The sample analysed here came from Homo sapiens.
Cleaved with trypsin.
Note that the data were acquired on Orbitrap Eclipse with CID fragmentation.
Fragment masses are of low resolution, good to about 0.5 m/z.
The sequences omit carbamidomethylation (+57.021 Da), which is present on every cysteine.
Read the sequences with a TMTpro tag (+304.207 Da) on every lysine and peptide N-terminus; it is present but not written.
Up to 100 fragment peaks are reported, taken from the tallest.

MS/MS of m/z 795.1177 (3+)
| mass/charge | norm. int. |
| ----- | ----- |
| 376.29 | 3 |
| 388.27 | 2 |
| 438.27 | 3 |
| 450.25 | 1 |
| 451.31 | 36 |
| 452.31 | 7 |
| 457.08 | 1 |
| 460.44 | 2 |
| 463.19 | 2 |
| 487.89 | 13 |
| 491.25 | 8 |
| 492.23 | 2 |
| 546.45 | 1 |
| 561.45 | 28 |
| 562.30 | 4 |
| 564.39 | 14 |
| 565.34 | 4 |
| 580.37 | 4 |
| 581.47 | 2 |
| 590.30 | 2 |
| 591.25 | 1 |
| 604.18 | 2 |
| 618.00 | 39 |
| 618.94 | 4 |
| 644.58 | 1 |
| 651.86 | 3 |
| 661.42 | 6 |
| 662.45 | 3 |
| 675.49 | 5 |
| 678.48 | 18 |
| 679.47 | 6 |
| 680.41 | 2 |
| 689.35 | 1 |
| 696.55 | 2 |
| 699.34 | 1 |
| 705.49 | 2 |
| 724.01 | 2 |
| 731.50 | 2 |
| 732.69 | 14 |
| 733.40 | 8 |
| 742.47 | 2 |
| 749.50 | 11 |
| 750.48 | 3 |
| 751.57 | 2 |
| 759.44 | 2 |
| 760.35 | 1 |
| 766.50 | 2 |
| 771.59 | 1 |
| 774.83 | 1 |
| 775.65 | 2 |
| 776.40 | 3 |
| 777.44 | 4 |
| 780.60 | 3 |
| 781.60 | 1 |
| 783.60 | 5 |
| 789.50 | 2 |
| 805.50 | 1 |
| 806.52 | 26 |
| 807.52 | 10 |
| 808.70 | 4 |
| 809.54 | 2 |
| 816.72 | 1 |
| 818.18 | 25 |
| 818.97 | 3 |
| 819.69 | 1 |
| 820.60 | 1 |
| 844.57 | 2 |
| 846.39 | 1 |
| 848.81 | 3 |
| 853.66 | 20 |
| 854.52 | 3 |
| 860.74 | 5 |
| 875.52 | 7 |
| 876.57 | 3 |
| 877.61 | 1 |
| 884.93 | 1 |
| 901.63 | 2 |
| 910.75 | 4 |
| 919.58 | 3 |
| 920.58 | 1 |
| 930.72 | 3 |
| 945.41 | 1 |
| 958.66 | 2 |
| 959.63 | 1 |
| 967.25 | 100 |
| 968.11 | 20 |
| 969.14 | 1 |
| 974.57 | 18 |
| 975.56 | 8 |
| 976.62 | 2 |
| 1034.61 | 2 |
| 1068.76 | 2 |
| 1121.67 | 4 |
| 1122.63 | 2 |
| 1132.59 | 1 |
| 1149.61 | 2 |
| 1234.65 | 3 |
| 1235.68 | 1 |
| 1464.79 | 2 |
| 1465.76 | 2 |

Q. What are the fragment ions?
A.
451.31 → y1
564.39 → y2
678.48 → y3
749.50 → y4
806.52 → y5
919.58 → y6
1034.61 → y7
1149.61 → y8
376.29 → b1
776.40 → b5
875.52 → b6
974.57 → b7
487.89 → b7++
1121.67 → b8
561.45 → b8++
1234.65 → b9
618.00 → b9++
675.49 → b10++
1464.79 → b11
732.69 → b11++
818.18 → b13++
853.66 → b14++
967.25 → b16++
661.42 → y3-NH3
844.57 → b14-H2O++
452.31 → y1 isotope
565.34 → y2 isotope
662.45 → y3-NH3 isotope
679.47 → y3 isotope
750.48 → y4 isotope
807.52 → y5 isotope
876.57 → b6 isotope
920.58 → y6 isotope
975.56 → b7 isotope
1122.63 → b8 isotope
1235.68 → b9 isotope
1465.76 → b11 isotope

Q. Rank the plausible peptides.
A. ASPSEVVFLDDIGANLK
How sure: high, 99%
Next best: none close

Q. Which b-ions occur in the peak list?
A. b1, b5, b6, b7, b8, b9, b10, b11, b13, b14 and b16.

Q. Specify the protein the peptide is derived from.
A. Bifunctional epoxide hydrolase 2 (EPHX2, P34913), residues 175 to 191.

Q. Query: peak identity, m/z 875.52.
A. Ion: b6. m/z: 875.52. Corresponds to the first 6 residues (ASPSEV), charge 1+.

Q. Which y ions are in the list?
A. y1, y2, y3, y4, y5, y6, y7 and y8.